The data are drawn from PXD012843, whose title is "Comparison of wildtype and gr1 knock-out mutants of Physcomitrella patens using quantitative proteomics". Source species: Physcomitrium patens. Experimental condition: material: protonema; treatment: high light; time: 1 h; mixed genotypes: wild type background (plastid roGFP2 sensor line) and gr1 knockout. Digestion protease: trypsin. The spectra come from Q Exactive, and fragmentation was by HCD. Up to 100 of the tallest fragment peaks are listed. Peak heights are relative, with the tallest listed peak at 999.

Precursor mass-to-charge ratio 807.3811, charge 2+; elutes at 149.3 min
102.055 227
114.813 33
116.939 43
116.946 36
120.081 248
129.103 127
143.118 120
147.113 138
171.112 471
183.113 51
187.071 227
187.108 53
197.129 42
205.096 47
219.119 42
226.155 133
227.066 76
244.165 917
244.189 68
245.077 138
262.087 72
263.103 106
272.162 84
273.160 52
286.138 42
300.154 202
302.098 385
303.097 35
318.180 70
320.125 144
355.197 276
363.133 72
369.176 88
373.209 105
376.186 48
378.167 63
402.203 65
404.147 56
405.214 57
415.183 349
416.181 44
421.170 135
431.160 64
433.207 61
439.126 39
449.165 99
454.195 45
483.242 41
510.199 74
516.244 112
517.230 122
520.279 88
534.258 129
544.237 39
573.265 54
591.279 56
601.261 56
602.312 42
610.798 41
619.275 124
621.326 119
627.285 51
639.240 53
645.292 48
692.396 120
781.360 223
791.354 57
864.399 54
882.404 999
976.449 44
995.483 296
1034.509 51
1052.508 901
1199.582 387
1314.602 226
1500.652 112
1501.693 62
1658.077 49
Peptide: LGEDFGITC(+57.02)TFEPK
Est. probability: 99%
Could also be: nothing close
Mods: carbamidomethylation on C9
Formula: C72H108N16O24S
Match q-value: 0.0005
Neutral mass: 1612.748 Da
Residues the ladder does not order: none
Fragment ions:
102.06: imm. E
120.08: imm. F
129.10: y1-18
143.12: a2
147.11: y1
171.11: b2
187.07: int GE
205.10: int FG
226.16: y2-18
227.07: int ED-18
244.17: y2
245.08: int ED
262.09: int TC(+57.02)
263.10: int DF
272.16: a3
300.15: b3
302.10: int GED
318.18: int FGI
320.13: int DFG
355.20: y3-18
363.13: int TC(+57.02)T
373.21: y3
378.17: int TFE
415.18: b4
433.21: int DFGI
449.17: int GEDF
510.20: int TC(+57.02)TF
520.28: y4
544.24: b5-18
591.28: y10-18^2
601.26: b6-18
619.28: b6
621.33: y5
781.36: y6
864.40: y7-18
882.40: y7
995.48: y8
1034.51: y9-18
1052.51: y9
1199.58: y10
1314.60: y11
1500.65: y13